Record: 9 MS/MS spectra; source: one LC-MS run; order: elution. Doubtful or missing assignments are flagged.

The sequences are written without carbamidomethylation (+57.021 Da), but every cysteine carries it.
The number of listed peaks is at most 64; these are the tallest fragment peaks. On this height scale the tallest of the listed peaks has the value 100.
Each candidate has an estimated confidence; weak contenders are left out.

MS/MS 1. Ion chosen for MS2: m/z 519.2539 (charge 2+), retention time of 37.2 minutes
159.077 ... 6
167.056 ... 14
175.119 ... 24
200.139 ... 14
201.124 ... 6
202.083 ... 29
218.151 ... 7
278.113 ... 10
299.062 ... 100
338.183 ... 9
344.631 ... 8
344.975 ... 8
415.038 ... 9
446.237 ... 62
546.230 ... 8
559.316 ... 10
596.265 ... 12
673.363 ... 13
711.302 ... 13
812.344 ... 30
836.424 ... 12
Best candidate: SNYNLPSSR - 99%
Share of listed intensity explained: 37%
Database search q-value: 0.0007
Ion assignments: y4 446.237 | b2 202.083 | y1 175.119 | y6 673.363 | y7 836.424 | y5 559.316

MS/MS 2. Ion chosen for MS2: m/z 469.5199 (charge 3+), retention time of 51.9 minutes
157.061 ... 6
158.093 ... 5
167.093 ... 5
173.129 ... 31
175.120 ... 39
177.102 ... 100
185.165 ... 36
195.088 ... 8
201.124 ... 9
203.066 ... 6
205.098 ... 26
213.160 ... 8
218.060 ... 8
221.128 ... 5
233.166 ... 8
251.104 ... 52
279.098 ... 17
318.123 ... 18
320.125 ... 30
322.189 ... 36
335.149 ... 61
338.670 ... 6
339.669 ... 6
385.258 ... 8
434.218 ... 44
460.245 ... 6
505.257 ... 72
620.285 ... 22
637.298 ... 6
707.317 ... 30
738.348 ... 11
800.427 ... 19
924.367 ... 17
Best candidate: GFDYGCSDAVCR - 99%
Share of listed intensity explained: 72%
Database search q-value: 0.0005
Ion assignments: a2 177.102 | y4 505.257 | y2 335.149 | int(DY-CO) 251.104 | y3 434.218 | y1 175.120 | y6 707.317 | b3 320.125 | b2 205.098 | y5 620.285 | y2-NH3 318.123 | int(DY) 279.098 | y8 924.367 | int(GC) 218.060 | int(SD) 203.066 | y1-NH3 158.093

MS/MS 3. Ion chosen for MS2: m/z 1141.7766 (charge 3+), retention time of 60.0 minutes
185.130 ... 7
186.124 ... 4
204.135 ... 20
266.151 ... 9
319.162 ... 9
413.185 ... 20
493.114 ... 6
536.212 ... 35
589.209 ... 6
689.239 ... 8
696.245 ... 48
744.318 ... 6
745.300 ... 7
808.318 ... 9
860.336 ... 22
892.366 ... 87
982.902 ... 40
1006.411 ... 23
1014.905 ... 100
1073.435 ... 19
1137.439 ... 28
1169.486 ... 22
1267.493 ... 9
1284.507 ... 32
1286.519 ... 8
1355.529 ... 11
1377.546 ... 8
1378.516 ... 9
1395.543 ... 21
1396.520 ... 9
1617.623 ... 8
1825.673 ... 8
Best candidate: IATDM(+15.99)MEGNCQQPPAM(+15.99)CTADYNPVCGCDGK - 45%; or IATDMM(+15.99)EGNCQQPPAM(+15.99)CTADYNPVCGCDGK - 45%
Ion assignments (top candidate): y18++ 1014.905 | y8 892.366 | y6 696.245 | y18-CH4SO++ 982.902 | y5 536.212 | y11 1284.507 | y9 1006.411 | y10 1169.486 | b12 1395.543 | y2 204.135 | int(PPAM(+15.99)) 413.185 | y12 1355.529 | int(PPA) 266.151 | b11 1267.493 | y3 319.162 | b12-NH3 1378.516 | b7 808.318 | b12-H2O 1377.546 | int(PVCGCD) 689.239 | b2 185.130 | y2-H2O 186.124

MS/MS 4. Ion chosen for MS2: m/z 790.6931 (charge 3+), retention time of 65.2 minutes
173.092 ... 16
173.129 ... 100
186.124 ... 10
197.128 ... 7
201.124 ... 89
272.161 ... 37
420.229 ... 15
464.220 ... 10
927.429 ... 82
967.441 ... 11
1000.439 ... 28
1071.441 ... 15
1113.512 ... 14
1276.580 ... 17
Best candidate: SLATPVGTGM(+15.99)YYADPSEGHCLK - 90%
Share of listed intensity explained: 86%
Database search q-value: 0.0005
Ion assignments: a2 173.129 | b2 201.124 | y8 927.429 | b3 272.161 | y11 1276.580 | int(AT) 173.092 | y3 420.229 | y10 1113.512 | y8++ 464.220 | int(PV) 197.128

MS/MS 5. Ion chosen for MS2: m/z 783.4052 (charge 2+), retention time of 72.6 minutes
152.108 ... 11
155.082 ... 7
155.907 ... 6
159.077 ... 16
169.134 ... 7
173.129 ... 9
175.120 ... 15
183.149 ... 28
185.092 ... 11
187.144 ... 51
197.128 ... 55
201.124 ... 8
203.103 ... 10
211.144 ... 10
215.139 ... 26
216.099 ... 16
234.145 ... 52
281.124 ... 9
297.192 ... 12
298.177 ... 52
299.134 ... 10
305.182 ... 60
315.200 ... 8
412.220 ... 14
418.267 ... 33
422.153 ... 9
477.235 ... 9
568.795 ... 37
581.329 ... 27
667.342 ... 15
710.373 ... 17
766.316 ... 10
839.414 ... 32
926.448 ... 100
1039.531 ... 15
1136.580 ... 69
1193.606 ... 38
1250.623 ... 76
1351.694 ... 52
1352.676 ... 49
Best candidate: LTTGGPLSEEYLASK - 99%
Share of listed intensity explained: 83%
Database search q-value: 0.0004
Ion assignments: y8 926.448 | y12 1250.623 | y10 1136.580 | y3 305.182 | b2-H2O 197.128 | b3-H2O 298.177 | y2 234.145 | a2 187.144 | y11 1193.606 | y10++ 568.795 | y4 418.267 | y7 839.414 | int(PL-CO) 183.149 | y5 581.329 | b2 215.139 | y6 710.373 | int(TGG) 216.099 | int(TG) 159.077 | y9 1039.531 | y13-H2O++ 667.342 | b5-H2O 412.220 | int(TT-H2O) 185.092 | int(TT) 203.103 | int(PL) 211.144 | int(EEY) 422.153 | int(LS-CO) 173.129 | int(EYLA) 477.235 | int(LS) 201.124 | int(GP) 155.082

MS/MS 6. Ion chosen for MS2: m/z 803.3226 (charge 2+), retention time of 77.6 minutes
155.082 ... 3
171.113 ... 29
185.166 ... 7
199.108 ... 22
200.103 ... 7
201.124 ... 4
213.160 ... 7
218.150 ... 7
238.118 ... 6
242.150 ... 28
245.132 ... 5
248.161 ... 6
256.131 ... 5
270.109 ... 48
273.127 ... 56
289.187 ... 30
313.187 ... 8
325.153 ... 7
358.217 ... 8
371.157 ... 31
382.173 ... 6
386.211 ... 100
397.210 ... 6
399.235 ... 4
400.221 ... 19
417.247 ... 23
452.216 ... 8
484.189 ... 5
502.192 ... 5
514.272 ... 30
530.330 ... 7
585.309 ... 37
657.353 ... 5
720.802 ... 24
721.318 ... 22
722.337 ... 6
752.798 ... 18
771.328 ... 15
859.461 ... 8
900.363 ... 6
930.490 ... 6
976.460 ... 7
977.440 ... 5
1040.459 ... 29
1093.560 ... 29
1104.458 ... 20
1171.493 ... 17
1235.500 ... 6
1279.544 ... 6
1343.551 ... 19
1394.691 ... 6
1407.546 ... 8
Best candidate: TPGDMGFDWM(+15.99)GM(+15.99)TK - 99%
Share of listed intensity explained: 39%
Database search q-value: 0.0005
Ion assignments: int(PGD) 270.109 | b4 371.157 | a2 171.113 | y9-CH4SO 1040.459 | y13-CH4SO++ 720.802 | b2 199.108 | y9 1104.458 | y12-CH4SO 1343.551 | y13++ 752.798 | y10-CH4SO 1171.493 | parent-CH4SO++ 771.328 | y4 452.216 | y12 1407.546 | y10 1235.500 | y2 248.161 | y7 900.363 | b3-H2O 238.118 | b5 502.192 | b3 256.131 | b5-H2O 484.189

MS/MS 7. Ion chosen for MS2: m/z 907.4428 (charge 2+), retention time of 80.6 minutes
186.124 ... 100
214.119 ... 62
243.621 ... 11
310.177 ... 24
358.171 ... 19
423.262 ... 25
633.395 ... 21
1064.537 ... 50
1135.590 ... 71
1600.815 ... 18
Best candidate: NVGSTGYAGMENPILYK - 90%
Share of listed intensity explained: 93%
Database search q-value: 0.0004
Ion assignments: a2 186.124 | y10 1135.590 | b2 214.119 | y9 1064.537 | y3 423.262 | y2 310.177 | y5 633.395 | b4 358.171

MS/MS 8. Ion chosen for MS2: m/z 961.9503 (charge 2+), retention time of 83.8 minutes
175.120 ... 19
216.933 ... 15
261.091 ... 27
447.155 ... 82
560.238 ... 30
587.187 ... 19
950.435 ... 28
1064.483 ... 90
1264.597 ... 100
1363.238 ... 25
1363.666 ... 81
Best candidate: ADMEIVSINGTNVTGMDR - 90%
Share of listed intensity explained: 89%
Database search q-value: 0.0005
Ion assignments: y12 1264.597 | y10 1064.483 | b4 447.155 | y13 1363.666 | b5 560.238 | y9 950.435 | int(ME) 261.091 | y1 175.120

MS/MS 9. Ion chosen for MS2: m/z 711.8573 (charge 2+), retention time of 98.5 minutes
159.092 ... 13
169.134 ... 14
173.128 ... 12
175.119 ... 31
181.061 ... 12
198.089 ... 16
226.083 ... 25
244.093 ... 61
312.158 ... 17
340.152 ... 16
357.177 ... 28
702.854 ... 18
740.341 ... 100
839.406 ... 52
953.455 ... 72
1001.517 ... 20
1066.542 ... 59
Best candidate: QDILNVAEMYAR - 99%
Share of listed intensity explained: 82%
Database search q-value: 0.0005
Ion assignments: y6 740.341 | y8 953.455 | b2 244.093 | y9 1066.542 | y7 839.406 | y1 175.119 | b3 357.177 | b2-H2O 226.083 | parent-H2O++ 702.854 | b3-NH3 340.152

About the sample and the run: Experimental condition: organism: Thalassiosira pseudonana; strain: CCMP1335; material: whole cells; treatment: cobalt added (no zinc); time: log phase; medium: EDTA-buffered trace metal seawater medium. Digestion: trypsin. Instrument | Q Exactive.